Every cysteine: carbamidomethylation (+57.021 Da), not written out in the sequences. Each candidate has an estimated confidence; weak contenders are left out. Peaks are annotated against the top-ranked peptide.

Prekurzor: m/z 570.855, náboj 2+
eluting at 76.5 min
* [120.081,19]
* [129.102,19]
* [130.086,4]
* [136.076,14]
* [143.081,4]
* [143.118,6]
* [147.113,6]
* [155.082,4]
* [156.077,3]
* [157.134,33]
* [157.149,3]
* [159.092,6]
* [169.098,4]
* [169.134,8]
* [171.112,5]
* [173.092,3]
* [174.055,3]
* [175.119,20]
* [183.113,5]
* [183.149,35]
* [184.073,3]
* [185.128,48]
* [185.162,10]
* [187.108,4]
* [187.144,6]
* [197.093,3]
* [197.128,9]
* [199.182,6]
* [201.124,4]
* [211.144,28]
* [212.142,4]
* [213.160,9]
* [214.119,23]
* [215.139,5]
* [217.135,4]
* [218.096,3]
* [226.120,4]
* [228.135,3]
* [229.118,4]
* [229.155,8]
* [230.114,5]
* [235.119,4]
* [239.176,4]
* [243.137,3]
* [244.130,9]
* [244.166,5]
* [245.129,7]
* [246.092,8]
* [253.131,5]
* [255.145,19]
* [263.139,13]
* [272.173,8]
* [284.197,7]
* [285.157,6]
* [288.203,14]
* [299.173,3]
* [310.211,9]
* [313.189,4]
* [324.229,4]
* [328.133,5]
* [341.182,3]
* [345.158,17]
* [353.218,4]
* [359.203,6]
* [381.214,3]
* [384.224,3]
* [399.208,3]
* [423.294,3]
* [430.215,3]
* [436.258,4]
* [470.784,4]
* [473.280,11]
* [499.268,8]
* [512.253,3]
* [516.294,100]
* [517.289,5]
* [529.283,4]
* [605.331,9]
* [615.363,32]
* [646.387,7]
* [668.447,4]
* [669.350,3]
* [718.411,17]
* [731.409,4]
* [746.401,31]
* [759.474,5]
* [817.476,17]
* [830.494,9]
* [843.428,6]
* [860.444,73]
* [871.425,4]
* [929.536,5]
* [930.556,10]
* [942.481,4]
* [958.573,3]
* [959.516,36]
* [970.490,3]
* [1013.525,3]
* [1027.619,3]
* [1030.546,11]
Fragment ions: {"y1": 175.119, "a2": 183.149, "b2": 211.144, "y2": 288.203, "b3": 324.229, "b4": 423.294, "y5": 605.331, "y6": 718.411, "y7": 817.476, "y8": 930.556, "y9": 1027.619}
Ranking:
1. LPLVITTDLR | 0.99
PTMs: none
Bonds covered: 7 of 9
From protein: Probable electron transfer flavoprotein subunit beta (CIR1, A0ABP0DE42)
Residues: 187-196
Observed mass: 1139.695 Da

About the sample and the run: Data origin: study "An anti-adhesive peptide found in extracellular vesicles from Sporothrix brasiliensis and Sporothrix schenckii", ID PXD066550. Sample species: Sporothrix sp. Proteolytic enzyme: trypsin. Fragmentation: HCD; instrument: Orbitrap Exploris 480.